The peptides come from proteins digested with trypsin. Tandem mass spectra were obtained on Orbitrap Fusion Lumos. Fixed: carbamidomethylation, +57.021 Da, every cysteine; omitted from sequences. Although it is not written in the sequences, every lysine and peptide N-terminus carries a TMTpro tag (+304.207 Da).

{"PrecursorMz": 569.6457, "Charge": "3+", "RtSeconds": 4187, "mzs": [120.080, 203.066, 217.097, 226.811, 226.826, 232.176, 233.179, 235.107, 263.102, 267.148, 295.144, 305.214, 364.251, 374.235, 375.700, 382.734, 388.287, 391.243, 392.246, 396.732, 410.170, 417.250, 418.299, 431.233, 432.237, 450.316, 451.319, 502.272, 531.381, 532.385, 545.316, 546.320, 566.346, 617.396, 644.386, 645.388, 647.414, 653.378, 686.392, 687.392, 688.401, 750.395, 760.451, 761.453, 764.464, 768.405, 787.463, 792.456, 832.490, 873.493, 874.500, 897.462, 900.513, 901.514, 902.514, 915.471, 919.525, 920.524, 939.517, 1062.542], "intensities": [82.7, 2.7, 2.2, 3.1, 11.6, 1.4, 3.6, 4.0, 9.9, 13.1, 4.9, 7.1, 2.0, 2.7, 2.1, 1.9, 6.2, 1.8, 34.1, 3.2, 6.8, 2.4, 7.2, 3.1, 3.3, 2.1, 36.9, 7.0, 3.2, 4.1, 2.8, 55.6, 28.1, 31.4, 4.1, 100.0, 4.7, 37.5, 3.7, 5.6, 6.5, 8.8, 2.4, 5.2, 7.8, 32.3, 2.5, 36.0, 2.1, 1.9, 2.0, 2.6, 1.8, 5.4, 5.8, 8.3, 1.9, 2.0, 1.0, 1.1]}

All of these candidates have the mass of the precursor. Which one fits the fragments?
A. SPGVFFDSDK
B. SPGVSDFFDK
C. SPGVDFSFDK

It is A, SPGVFFDSDK. b and y ions matched to peaks: 11 for A, 6 for B and 6 for C.

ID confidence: 99%
Fragment ions: 120.080 -> Imm-F, 203.066 -> internal DS, 235.107 -> internal FD-CO, 263.102 -> internal FD, 267.148 -> internal FF-CO, 295.144 -> internal FF, 305.214 -> tag ion, 364.251 -> a1, 375.700 -> y4-H2O++, 392.246 -> b1, 410.170 -> internal FFD, 451.319 -> y1, 546.320 -> b3, 566.346 -> y2, 617.396 -> a4, 645.388 -> b4, 653.378 -> y3, 750.395 -> y4-H2O, 764.464 -> a5, 768.405 -> y4, 792.456 -> b5, 897.462 -> y5-H2O, 915.471 -> y5, 939.517 -> b6, 1062.542 -> y6
Probably mixed in: IIDNASVAIAAANR (3+), giving 431.233 -> y4, 502.272 -> y5, 531.381 -> b2, 686.392 -> y7, 760.451 -> b4